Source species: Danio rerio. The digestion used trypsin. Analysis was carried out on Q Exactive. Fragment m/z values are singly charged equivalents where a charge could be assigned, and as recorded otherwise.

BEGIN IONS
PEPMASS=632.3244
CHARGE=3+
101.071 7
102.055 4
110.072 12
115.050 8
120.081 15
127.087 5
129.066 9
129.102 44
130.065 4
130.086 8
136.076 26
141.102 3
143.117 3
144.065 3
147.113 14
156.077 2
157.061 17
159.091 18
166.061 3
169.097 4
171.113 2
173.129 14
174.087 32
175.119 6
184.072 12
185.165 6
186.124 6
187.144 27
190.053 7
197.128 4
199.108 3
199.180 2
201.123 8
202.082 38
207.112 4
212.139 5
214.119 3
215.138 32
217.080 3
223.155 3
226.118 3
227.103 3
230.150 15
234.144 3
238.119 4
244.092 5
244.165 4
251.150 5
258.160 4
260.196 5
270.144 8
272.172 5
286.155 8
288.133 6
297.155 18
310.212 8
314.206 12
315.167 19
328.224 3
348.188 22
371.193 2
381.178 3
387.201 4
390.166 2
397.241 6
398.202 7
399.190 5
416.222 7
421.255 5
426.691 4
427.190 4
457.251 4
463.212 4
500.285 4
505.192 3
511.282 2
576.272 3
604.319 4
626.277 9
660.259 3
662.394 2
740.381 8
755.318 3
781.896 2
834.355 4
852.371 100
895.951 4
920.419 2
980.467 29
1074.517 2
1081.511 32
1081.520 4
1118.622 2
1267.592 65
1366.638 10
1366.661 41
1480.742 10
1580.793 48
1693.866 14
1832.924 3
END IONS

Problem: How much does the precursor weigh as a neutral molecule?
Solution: 1893.951 Da, found by subtracting 1.00728 from the m/z and multiplying the difference by 3.

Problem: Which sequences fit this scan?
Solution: NSITIVWTKPEYDGGSK
Match confidence: firm

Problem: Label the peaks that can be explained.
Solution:
ion	m/z
y8	852.37
y11	1267.59
y14	1580.79
y1-H2O	129.10
y12	1366.66
b2	202.08
internal-IT	215.14
a2	174.09
y9	980.47
internal-IT-CO	187.14
Y immonium	136.08
y4	348.19
b3	315.17
W immonium	159.09
b3-H2O	297.16
internal-TK	230.15
y15	1693.87
internal-SI-CO	173.13
y1	147.11
b2-H2O	184.07
internal-TIV	314.21
y6	626.28
internal-ITI-H2O	310.21
internal-SI	201.12
internal-VW	286.16
internal-GG	115.05
y13^2	740.38
y1-NH3	130.09
b4-H2O	398.20
internal-WT	288.13
b4-NH3	399.19
internal-TK-H2O	212.14
internal-VW-CO	258.16
internal-VWT	387.20
internal-IT-H2O	197.13
y10	1081.52
y5	463.21
internal-TIVW	500.29
y8^2 13C	427.19
E immonium	102.06
y8^2	426.69
y8-H2O	834.36
internal-ITI	328.22
y2	234.14
internal-PE-CO	199.11
internal-PE	227.10
internal-PEYD	505.19
y7	755.32
b5-H2O	511.28
y14-H2O^2	781.90
internal-PEY	390.17